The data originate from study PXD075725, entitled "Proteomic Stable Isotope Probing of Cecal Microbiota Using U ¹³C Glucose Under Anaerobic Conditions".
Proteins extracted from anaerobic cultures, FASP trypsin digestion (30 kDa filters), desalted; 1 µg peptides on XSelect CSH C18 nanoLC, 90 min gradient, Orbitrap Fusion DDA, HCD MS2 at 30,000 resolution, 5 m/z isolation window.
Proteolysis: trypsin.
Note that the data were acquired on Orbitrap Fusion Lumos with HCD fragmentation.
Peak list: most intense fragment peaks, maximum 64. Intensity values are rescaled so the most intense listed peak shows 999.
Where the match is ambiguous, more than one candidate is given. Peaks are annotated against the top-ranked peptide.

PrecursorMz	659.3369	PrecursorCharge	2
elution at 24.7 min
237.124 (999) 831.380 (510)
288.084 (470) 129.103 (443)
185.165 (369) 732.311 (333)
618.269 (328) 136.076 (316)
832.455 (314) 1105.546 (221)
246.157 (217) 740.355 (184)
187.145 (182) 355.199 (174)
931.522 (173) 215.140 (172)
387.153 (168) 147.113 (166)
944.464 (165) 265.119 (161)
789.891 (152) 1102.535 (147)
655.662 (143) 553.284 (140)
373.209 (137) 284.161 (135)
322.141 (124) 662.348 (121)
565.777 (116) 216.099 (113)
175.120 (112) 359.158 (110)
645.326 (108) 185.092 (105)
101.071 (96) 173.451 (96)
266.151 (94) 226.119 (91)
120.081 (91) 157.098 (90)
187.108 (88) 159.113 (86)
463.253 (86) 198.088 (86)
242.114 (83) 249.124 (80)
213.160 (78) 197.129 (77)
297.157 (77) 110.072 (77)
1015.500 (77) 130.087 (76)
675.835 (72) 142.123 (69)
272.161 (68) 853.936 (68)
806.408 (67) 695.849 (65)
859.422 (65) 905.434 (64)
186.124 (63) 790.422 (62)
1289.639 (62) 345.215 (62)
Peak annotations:
- 288.084: b3
- 129.103: y1-H2O
- 832.455: y9
- 931.522: y10
- 387.153: b4
- 147.113: y1
- 662.348: y7
- 359.158: a4
- 645.326: y7-NH3
- 101.071: Q immonium
- 187.108: y2-NH3
- 463.253: y5
- 130.087: y1-NH3
- 186.124: y2-H2O
Match: DGDVVGLAQTGTGK
P(correct): 0.90
Mods: none | Chemical formula: C54H92N16O22 | Bond coverage: 6 of 13 | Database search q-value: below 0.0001 | Precursor neutral mass: 1316.659 Da